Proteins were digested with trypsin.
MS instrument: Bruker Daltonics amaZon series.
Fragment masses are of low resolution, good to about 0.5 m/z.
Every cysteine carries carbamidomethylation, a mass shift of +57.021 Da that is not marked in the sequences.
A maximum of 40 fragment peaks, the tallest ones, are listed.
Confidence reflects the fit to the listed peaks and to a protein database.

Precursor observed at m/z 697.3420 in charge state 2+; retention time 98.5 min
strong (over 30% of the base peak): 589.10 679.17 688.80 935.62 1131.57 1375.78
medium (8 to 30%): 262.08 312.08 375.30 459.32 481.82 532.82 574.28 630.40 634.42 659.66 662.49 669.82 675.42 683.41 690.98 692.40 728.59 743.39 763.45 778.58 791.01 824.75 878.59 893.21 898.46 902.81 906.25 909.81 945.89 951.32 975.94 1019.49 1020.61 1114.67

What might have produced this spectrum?
* DTLEGDTSSLLSR (near certain)

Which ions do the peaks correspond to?
262.08 y2
312.08 b3-H2O
375.30 y3
459.32 b4
532.82 y10 2+
589.10 y11 2+
662.49 y6
688.80 p-H2O 2+
763.45 y7
878.59 y8
906.25 b9
935.62 y9
1019.49 b10
1114.67 b11-H2O

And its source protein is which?
Fused isobutyryl-CoA mutase (icmF, A0A975BXT4), residues 476 to 488.